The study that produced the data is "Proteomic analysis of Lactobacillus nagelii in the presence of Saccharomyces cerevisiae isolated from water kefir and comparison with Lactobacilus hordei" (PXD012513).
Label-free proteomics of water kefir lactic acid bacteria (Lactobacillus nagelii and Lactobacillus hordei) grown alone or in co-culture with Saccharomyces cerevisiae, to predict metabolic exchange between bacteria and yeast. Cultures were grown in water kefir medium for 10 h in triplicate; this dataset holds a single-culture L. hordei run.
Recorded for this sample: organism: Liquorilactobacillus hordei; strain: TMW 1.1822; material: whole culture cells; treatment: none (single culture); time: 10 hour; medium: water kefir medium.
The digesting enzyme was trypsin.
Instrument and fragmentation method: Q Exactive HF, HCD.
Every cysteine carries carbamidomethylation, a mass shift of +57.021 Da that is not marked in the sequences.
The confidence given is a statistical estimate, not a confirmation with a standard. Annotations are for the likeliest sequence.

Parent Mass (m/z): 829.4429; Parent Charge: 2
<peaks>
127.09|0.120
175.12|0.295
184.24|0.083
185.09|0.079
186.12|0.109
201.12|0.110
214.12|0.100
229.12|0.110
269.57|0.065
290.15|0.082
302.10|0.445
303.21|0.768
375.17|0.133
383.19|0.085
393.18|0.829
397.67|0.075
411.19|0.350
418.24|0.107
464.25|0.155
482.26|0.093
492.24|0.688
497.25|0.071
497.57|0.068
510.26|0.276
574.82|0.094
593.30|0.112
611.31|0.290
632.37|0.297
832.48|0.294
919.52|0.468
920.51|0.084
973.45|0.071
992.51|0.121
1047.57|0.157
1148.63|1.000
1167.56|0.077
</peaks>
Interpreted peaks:
y1 +R 175.12
y2 +K 303.21
y3 +D 418.24
y5 +TI 632.37
y7 +TV 832.48
y8 +S 919.52
y9 +Q 1047.57
y10 +T 1148.63
y10(2+) 574.82
b4 411.19
b5 +V 510.26
b6 +T 611.31
b4-18 393.18
b5-18 492.24
b6-18 593.30
a4 383.19
a5 482.26
int TV 201.12
int ID 229.12
Ranked matches:
  [Gln->pyro-Glu]-QPTTVTQSTVTIDKR - 0.99
Explained intensity: 77%; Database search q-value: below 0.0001; Protein match: Glutathione S-transferase (BSQ50_11765, A0A3S6QYZ9); Organism: Liquorilactobacillus nagelii; Residues whose order the peaks leave open: Q1-T4, T9-V10, T11-I12